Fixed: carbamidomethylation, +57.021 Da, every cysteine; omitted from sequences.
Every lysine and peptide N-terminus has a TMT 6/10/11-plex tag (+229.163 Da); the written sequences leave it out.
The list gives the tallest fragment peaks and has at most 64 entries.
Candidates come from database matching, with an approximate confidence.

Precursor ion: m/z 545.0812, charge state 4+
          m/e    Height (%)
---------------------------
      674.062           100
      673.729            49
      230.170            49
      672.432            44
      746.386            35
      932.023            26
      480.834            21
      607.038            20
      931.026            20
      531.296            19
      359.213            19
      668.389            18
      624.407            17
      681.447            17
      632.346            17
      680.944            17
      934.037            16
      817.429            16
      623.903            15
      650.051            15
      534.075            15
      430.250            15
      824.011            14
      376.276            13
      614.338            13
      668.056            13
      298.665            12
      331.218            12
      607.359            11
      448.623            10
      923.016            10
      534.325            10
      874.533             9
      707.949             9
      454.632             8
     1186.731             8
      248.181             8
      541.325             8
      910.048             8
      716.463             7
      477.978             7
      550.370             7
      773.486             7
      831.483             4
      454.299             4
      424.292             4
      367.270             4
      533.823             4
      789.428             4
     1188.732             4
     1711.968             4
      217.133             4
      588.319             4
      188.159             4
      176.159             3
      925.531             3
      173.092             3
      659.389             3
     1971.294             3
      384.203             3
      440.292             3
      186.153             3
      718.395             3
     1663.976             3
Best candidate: EATTNAPFRLNKK - 0.99
Mods: only the fixed ones
Molecular formula: C89[13C]12H168N23[15N]3O26
Monoisotopic mass: 2176.2937 Da
Error: +0.9 ppm
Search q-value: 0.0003
Protein match: Leukocyte elastase inhibitor (SERPINB1, P30740)
Location: 178-190
Neutral mass: 2176.296 Da
Order not fixed by the main ion series: P7-R9
Fragment matches: 376.276 -> y(1), 367.270 -> y(2)(2+), 424.292 -> y(3)(2+), 480.834 -> y(4)(2+), 680.944 -> y(7)(2+), 454.299 -> y(7)(3+), 716.463 -> y(8)(2+), 477.978 -> y(8)(3+), 773.486 -> y(9)(2+), 824.011 -> y(10)(2+), 874.533 -> y(11)(2+), 910.048 -> y(12)(2+), 607.038 -> y(12)(3+), 359.213 -> b(1), 430.250 -> b(2), 531.296 -> b(3), 632.346 -> b(4), 746.386 -> b(5), 817.429 -> b(6), 550.370 -> y(5)-NH3(2+), 623.903 -> y(6)-NH3(2+), 672.432 -> y(7)-NH3(2+), 707.949 -> y(8)-NH3(2+), 614.338 -> b(4)-H2O, 331.218 -> a(1), 718.395 -> a(5), 789.428 -> a(6), 173.092 -> int AT, 230.170 -> intact tag, 624.407 -> y(6)-NH3(2+) isotope, 681.447 -> y(7)(2+) isotope

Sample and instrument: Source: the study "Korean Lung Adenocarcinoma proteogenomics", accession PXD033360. The material is from Homo sapiens. Sample details: material: lung tissue; clinical group: never-smoker lung adenocarcinoma without EGFR or ALK alteration; extract: tryptic peptides, high-pH reversed-phase fraction, global proteome; fraction: 19. The peptides result from digestion with trypsin. Instrument used: Q Exactive. Fragmentation used: HCD.